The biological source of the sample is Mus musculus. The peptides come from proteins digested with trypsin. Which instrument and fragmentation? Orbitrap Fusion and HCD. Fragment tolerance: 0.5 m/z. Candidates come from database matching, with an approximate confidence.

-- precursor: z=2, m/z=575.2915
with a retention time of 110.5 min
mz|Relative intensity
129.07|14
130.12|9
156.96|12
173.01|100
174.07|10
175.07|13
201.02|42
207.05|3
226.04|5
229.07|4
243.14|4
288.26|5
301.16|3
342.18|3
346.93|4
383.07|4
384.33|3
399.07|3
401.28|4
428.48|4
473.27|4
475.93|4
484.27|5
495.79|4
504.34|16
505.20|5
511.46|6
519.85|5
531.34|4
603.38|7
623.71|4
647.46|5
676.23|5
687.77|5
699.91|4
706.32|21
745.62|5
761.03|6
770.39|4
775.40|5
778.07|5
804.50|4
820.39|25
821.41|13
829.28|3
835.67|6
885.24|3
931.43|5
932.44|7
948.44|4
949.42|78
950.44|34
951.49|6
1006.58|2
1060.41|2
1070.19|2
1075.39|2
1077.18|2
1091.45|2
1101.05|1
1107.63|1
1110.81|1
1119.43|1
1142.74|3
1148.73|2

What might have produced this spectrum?
TVENCVCILR (0.99)

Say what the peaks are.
[(173.01, "a2"), (175.07, "y1"), (201.02, "b2"), (288.26, "y2"), (401.28, "y3"), (504.34, "y4"), (505.20, "y4 isotope"), (603.38, "y5"), (706.32, "y6"), (820.39, "y7"), (821.41, "y7 isotope"), (931.43, "y8-H2O"), (932.44, "y8-NH3"), (949.42, "y8"), (950.44, "y8 isotope")]